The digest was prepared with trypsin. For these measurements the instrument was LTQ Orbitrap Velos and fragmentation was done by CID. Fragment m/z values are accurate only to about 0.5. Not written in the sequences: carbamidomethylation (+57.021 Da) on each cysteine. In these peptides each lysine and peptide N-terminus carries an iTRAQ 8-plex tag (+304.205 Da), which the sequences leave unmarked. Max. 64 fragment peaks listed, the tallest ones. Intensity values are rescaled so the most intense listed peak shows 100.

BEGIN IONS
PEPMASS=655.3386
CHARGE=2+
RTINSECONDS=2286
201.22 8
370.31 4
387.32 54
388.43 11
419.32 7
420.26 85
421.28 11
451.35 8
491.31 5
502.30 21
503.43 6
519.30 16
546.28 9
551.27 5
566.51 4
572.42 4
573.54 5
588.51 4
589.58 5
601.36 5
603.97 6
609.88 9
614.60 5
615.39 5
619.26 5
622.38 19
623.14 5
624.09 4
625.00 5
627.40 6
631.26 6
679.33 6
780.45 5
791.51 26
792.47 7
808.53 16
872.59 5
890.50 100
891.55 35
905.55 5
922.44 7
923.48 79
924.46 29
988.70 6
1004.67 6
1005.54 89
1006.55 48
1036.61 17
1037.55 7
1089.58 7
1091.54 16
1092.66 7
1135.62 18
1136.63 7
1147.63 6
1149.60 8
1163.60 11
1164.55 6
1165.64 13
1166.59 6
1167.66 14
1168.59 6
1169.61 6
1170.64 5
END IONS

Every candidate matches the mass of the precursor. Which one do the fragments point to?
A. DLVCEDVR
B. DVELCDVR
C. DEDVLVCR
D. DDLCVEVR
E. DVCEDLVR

E: DVCEDLVR.

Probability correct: 0.99
Annotated peaks:
m/z 387.32: y3
m/z 502.30: y4
m/z 791.51: y6
m/z 890.50: y7
m/z 420.26: b1
m/z 519.30: b2
m/z 679.33: b3
m/z 808.53: b4
m/z 923.48: b5
m/z 1036.61: b6
m/z 1135.62: b7
m/z 370.31: y3-NH3
m/z 905.55: b5-H2O
m/z 491.31: a2
m/z 780.45: a4
m/z 388.43: y3 M+1
m/z 421.28: b1 M+1
m/z 503.43: y4 M+1
m/z 792.47: y6 M+1
m/z 891.55: y7 M+1
m/z 924.46: b5 M+1
m/z 1037.55: b6 M+1
m/z 1136.63: b7 M+1